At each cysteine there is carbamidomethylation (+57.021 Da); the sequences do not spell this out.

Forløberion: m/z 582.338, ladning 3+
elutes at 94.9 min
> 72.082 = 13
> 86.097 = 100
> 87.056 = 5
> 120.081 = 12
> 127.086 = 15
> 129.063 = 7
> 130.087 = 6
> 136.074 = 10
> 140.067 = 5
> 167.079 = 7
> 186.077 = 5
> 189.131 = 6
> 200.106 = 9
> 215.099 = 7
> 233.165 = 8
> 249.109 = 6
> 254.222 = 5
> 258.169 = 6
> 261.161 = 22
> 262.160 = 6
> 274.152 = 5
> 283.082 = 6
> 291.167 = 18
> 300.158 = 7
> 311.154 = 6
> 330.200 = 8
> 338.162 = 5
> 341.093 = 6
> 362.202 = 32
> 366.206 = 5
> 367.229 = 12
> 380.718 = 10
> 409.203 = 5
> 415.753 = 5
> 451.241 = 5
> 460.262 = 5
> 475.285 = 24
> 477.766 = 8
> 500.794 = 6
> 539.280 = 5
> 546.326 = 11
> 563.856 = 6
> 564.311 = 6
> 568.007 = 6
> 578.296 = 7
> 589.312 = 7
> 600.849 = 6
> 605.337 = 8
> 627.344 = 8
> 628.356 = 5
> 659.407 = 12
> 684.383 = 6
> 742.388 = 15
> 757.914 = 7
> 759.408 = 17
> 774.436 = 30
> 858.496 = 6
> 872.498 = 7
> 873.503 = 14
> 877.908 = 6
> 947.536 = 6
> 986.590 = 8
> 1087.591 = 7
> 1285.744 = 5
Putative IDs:
1. IFAQGAK(+43.01)LVDLALASGK (prob. 0.90)
PTMs: carbamylation on K7
Bonds covered: 10 of 16
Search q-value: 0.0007
Protein match: 2,3-bisphosphoglycerate-independent phosphoglycerate mutase (L484_022764, W9SCE4)
Residues: 93-109
What each peak is: imm L/I 86.10, y4 362.20, y8 774.44, y5 475.29, b2 261.16, y3 291.17, b7 759.41, b7-NH3 742.39, y9 873.50, imm V 72.08, imm F 120.08, y7 659.41, y6 546.33, a2 233.17, y10 986.59, b12-NH3++ 627.34, b9-NH3++ 477.77, b8 872.50, y1-NH3 130.09, b4 460.26, y13 1285.74

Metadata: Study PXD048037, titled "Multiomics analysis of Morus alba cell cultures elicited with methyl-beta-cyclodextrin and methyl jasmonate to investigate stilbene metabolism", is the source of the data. Sample origin: Morus alba. Recorded for this sample: material: suspension culture cells; extract: total protein, phenol extraction, tryptic digest. Digestion of the proteins employed trypsin. Fragmentation by CID; spectra measured on 6550 iFunnel Q-TOF LC/MS.